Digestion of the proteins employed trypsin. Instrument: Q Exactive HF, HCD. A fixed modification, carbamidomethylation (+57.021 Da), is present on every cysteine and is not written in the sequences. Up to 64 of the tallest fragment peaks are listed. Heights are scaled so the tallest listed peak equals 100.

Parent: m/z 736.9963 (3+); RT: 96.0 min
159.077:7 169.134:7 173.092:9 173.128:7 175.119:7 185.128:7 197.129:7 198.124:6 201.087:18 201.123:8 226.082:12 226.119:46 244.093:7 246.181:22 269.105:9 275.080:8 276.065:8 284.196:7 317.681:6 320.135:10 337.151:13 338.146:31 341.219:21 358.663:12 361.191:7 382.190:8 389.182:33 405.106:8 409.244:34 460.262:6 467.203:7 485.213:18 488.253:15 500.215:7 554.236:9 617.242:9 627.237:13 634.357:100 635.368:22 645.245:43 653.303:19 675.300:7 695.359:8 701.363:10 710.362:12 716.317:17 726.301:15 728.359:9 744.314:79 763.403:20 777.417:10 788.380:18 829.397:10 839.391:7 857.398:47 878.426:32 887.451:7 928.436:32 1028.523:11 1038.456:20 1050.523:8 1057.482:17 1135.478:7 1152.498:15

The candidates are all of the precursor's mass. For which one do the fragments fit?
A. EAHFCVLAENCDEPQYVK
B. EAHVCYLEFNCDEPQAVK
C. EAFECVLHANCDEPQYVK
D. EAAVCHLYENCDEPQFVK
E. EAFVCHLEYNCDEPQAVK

Option A, EAHFCVLAENCDEPQYVK.

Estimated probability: 99%
Annotation: a2 (173.092), int(LA) (185.128), int(PQ-28) (198.124), b2 (201.087), int(EN-18) (226.082), int(PQ) (226.119), int(EN) (244.093), y2 (246.181), int(NC) (275.080), int(CD) (276.065), int(VLA) (284.196), y5^2 (317.681), b3-18 (320.135), b3 (338.146), int(PQY) (389.182), int(CDE) (405.106), y3 (409.244), b4-18 (467.203), b4 (485.213), int(PQYV) (488.253), b5-18 (627.237), y5 (634.357), b5 (645.245), a6 (716.317), b6-18 (726.301), b6 (744.314), y6 (763.403), b7-18 (839.391), b7 (857.398), y7 (878.426), b8 (928.436), y8 (1038.456), b9 (1057.482), y9-17 (1135.478), y9 (1152.498)